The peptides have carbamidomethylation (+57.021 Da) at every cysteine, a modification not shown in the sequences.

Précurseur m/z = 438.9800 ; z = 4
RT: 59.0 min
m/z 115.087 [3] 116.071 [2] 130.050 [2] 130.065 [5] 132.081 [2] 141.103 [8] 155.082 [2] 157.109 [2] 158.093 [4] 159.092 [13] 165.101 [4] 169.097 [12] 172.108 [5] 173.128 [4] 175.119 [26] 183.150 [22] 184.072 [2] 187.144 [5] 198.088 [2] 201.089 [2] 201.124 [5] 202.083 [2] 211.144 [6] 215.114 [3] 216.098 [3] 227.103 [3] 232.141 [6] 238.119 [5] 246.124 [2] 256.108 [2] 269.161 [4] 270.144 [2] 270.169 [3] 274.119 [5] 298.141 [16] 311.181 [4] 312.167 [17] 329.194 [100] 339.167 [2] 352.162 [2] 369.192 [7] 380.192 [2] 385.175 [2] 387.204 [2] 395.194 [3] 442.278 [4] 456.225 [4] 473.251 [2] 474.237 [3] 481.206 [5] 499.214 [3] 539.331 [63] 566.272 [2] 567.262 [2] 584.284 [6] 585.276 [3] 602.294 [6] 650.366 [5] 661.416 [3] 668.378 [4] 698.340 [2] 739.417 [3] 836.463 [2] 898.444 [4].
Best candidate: LSWSQLGGSPAEPIPGR via the M+1 peak (confidence 0.90)
Theoretical neutral mass: 1750.9002 Da
Bond coverage: 12 of 16
Source protein: Basal cell adhesion molecule (BCAM, P50895)
Residues whose order the peaks leave open: L1-S2, L6-S9
Fragment ions: 175.119: y1, 232.141: y2, 329.194: y3, 165.101: y3^2, 442.278: y4, 539.331: y5, 270.169: y5^2, 668.378: y6, 739.417: y7, 836.463: y8, 201.124: b2, 387.204: b3, 474.237: b4, 602.294: b5, 157.109: y1-18, 158.093: y1-17, 215.114: y2-17, 311.181: y3-18, 312.167: y3-17, 650.366: y6-18, 369.192: b3-18, 456.225: b4-18, 584.284: b5-18, 898.444: b9-18, 173.128: a2, 141.103: int(PA-28), 155.082: int(PG), 169.097: int(PA), 183.150: int(PI-28), 184.072: int(GGS-18), 198.088: int(SQ-18), 201.089: int(AE), 202.083: int(GGS), 211.144: int(PI), 216.098: int(SQ), 227.103: int(EP), 246.124: int(SW-28), 256.108: int(SW-18), 274.119: int(SW), 298.141: int(PAE), 385.175: int(SPAE), 395.194: int(PAEP), 159.092: imm W

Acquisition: The biological material was derived from Homo sapiens. Digest: trypsin. Fragmentation was carried out by HCD.